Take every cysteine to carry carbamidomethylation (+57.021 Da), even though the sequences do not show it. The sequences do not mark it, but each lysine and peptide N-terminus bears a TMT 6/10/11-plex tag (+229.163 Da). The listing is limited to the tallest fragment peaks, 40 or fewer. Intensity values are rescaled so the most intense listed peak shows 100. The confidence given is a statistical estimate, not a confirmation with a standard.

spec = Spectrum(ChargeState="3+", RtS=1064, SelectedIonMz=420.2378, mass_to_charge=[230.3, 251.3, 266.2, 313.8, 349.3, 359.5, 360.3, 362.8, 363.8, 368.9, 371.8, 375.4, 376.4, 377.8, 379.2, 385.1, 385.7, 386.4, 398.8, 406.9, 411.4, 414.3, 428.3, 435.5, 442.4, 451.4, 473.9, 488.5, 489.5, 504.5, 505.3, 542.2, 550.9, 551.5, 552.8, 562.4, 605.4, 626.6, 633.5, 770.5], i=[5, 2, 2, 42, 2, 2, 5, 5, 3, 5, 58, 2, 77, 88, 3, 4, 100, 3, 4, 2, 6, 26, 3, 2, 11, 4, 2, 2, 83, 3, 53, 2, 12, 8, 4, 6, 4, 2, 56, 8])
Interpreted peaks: y1 +K (376.4), y2 +I (489.5), y3 +H (626.6), y3++ (313.8), y4++ +A (349.3), y5++ +G (377.8), b2 +CD (505.3), b3 +G (562.4), b4 +A (633.5), b5 +H (770.5), b5++ (385.7), b6++ +I (442.4), prec-H2O+++ (414.3)
Call: CDGAHIK
Confidence: almost certain, 99%
Runners-up: none found
Modifications: only the fixed ones
Monoisotopic mass: 1257.6905 Da
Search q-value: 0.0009
Protein match: CDGSH iron-sulfur domain-containing protein 1 (Cisd1, Q91WS0)
Taxon: Mus musculus
Observed mass: 1257.692 Da

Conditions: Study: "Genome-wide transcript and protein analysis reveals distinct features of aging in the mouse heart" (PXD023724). The sample was obtained from Mus musculus. Protein cleavage by trypsin. Instrument used: Orbitrap Fusion. Fragmentation used: CID. MS2 resolution: low (0.5 m/z tolerance).